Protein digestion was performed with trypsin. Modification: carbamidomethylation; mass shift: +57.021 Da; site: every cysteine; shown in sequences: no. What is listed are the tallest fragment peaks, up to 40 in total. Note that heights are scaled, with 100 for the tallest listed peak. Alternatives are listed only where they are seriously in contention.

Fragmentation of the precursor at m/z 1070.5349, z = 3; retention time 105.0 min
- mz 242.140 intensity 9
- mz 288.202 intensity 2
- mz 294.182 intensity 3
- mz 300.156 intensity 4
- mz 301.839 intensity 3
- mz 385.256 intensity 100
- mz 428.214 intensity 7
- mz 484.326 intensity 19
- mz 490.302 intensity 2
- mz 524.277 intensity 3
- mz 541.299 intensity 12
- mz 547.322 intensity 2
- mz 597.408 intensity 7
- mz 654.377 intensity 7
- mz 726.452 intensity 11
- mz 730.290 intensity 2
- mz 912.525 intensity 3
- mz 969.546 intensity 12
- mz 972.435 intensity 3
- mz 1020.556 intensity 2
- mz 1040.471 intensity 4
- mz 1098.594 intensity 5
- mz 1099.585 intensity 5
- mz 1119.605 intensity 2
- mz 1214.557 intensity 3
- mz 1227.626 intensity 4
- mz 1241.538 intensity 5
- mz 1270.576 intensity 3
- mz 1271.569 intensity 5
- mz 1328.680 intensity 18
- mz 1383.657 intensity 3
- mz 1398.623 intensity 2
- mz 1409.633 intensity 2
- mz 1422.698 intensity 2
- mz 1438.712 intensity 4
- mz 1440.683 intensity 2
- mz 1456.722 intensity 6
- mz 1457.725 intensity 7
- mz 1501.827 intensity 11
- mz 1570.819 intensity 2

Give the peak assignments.
y(2) at 288.202, y(3) at 385.256, y(4) at 484.326, y(5) at 597.408, y(6) at 726.452, y(7) at 912.525, y(8) at 969.546, y(9) at 1098.594, y(10) at 1227.626, y(11) at 1328.680, y(12) at 1456.722, b(3) at 300.156, b(4) at 428.214, b(5) at 541.299, b(6) at 654.377, b(11) at 1270.576, b(12) at 1383.657, y(12)-H2O at 1438.712, b(5)-NH3 at 524.277, y(12) iso1 at 1457.725

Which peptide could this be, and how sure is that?
ADIQLLEDDEQIEQLQTEEGWELVPLR
Probability correct: 0.99
Competing matches: n/a

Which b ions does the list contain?
b3, b4, b5, b6, b11 and b12.

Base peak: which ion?
It is y(3) at m/z 385.256: the last 3 residues (PLR), charge 1+.